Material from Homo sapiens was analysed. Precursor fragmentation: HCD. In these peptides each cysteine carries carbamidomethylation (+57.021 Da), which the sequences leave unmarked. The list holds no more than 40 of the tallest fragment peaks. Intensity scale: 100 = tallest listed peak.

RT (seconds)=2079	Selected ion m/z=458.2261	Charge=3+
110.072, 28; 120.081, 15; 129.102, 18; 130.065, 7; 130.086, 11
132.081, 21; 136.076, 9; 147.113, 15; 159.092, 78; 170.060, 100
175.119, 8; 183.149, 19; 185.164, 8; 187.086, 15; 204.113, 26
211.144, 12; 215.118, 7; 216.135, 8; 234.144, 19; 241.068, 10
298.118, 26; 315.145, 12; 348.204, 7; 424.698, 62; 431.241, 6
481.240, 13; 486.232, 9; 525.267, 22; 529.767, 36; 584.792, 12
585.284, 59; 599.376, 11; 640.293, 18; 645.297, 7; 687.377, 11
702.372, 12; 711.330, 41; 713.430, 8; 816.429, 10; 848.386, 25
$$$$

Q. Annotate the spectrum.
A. 147.11 (y1), 234.14 (y2), 525.27 (y5), 640.29 (y6), 711.33 (y7), 848.39 (y8), 481.24 (y9++), 529.77 (y10++), 315.15 (b2), 129.10 (y1-H2O), 130.09 (y1-NH3), 216.14 (y2-H2O), 584.79 (y11-H2O++), 585.28 (y11-NH3++), 298.12 (b2-NH3), 183.15 (internal-PL-CO), 211.14 (internal-PL), 348.20 (internal-PLH), 110.07 (H immonium), 120.08 (F immonium), 159.09 (W immonium)

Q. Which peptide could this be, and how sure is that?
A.
#1 WQPLHADSGFSK (0.99)